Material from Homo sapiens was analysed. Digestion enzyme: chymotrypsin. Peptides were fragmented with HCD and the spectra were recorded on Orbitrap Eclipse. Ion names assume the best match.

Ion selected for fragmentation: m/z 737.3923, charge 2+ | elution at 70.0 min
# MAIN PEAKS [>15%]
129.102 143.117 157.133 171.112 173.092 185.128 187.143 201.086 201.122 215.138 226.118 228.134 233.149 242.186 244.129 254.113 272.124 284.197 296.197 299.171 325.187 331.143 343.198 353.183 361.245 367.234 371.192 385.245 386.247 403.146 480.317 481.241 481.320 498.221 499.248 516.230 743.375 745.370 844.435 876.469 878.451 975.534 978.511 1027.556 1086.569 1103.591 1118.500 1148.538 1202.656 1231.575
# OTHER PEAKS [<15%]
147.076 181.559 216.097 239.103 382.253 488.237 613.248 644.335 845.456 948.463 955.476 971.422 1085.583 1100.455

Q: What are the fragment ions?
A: 173.092 a2+, 201.086 b2+, 215.138 y2-H2O+, 233.149 y2+, 244.129 a3+, 254.113 b3-H2O+, 272.124 b3+, 299.171 AVQ internal, 343.198 a4+, 353.183 b4-H2O+, 361.245 y3+, 371.192 b4+, 403.146 GTED internal, 481.241 b5-H2O+, 499.248 b5+, 876.469 y8+, 975.534 y9+, 1085.583 y10-H2O+, 1086.569 y10-NH3+, 1103.591 y10+, 1202.656 y11+

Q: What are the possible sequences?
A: EAAVQVGTEDLKTL - almost certain

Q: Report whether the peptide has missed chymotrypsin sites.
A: 1: after L11.

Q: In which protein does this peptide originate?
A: G-protein-signaling modulator 1 (GPSM1, Q86YR5), residues 52 to 65 (not unique: other genes encoding it, 1).